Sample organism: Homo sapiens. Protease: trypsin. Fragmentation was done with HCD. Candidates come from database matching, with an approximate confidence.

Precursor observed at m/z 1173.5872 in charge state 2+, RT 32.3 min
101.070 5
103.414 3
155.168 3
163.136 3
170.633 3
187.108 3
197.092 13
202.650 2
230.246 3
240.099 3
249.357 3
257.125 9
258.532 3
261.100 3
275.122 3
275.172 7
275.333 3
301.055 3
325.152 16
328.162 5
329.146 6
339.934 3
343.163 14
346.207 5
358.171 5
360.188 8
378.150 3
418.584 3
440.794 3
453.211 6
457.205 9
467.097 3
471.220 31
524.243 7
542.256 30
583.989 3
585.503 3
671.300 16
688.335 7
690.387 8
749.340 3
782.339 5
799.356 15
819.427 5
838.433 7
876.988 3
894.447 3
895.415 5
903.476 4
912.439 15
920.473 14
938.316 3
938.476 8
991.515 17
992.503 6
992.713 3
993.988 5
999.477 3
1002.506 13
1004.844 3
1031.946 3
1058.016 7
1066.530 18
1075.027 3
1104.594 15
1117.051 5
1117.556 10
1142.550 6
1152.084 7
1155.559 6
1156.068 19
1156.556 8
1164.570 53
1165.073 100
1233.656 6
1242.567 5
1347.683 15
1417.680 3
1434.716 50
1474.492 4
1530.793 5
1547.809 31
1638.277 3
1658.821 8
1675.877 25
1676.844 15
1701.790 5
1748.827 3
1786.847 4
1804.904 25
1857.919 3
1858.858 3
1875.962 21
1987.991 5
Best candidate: (ac)-ATQQAEQLSNELATERSTAQK
Conf.: 0.90
Could also be: none
Modified residues: acetylation on the N-terminus
Calculated mass: 2345.1459 Da
Matched intensity: 78%
Source protein: Myosin-11 (MYH11, P35749)
Position in protein: 1762-1782
Taxon: Homo sapiens
Order not fixed by the main ion series: R16-T18, Q20-K21
Fragment ions: 101.070 imm(Q); 187.108 a2; 197.092 b2-H2O; 257.125 int(QQ); 275.172 y2; 325.152 b3-H2O; 328.162 int(QQA); 329.146 int(QAE); 343.163 b3; 346.207 y3; 358.171 int(TQQ); 453.211 b4-H2O; 457.205 int(QQAE); 471.220 b4; 524.243 b5-H2O; 542.256 b5; 671.300 b6; 690.387 y6; 782.339 b7-NH3; 799.356 b7; 819.427 y7; 838.433 y15++; 895.415 b8-NH3; 912.439 b8; 920.473 y8; 938.476 y17++; 991.515 y9; 993.988 y18-NH3++; 999.477 b9; 1002.506 y18++; 1058.016 y19-NH3++; 1066.530 y19++; 1104.594 y10; 1117.051 y20++; 1117.556 y20++ isotope; 1164.570 parent-H2O++; 1165.073 parent-NH3++; 1233.656 y11; 1242.567 b11; 1347.683 y12; 1417.680 y13-NH3; 1434.716 y13; 1530.793 y14-NH3; 1547.809 y14; 1658.821 y15-NH3; 1675.877 y15; 1804.904 y16; 1857.919 y17-H2O; 1875.962 y17